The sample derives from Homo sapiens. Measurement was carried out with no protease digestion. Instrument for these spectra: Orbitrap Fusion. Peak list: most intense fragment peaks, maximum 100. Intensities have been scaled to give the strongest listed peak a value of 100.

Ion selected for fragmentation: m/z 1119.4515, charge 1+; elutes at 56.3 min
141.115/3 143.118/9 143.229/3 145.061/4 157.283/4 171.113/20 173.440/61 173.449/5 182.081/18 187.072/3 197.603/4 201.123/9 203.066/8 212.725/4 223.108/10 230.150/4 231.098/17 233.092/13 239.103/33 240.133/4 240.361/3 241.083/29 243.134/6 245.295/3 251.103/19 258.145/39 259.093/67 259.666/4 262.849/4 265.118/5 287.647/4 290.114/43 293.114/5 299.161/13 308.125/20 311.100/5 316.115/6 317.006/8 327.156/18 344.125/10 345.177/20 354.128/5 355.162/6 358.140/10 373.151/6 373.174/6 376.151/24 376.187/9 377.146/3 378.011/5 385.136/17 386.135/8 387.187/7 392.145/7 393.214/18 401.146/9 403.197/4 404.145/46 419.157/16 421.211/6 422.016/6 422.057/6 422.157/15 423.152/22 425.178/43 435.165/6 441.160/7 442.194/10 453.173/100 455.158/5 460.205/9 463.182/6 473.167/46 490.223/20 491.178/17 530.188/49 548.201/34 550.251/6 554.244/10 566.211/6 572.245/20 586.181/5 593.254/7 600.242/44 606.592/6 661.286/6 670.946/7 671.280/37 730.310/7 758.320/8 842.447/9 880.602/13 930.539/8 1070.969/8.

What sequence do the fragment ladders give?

The precursor appears at m/z 1119.4515 with charge 1+; its neutral mass is 1118.444 Da.

y ions in order from the C-terminus, measured from water plus a proton (19.018):
y1 182.081: +163.063 = Y
y2 239.103: +57.022 = G
y3 354.128: +115.025 = D
y4 441.160: +87.032 = S
y5 554.244: +113.084 = L/I
Subtracting the last y ion from MH+: 565.21 = residues left unassigned

The b-ion series, read from the N-terminus, with a start of 1.007 (one proton):
b2 259.093: +258.086 = tentatively E + E
b3 422.157: +163.064 = Y
b5 566.211: +144.054 = a gap that may be G + S (this step gives no order)

Sequence with mass gaps: <gap 258.086>Y<gap 144.054>LSDGY. I and L are not distinguished.

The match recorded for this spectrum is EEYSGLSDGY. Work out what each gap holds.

The gap of 258.086 is EE, calculated 258.085.
The gap of 144.054 is SG, calculated 144.053.
The whole peptide comes to 1118.440 Da, against 1118.444 measured.

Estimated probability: 99%
Ion assignments:
  182.081 y1
  231.098 a2
  239.103 y2
  259.093 b2
  354.128 y3
  422.157 b3
  423.152 y4-H2O
  441.160 y4
  548.201 b5-H2O
  554.244 y5
  566.211 b5
  593.254 y6-H2O
  661.286 b6-H2O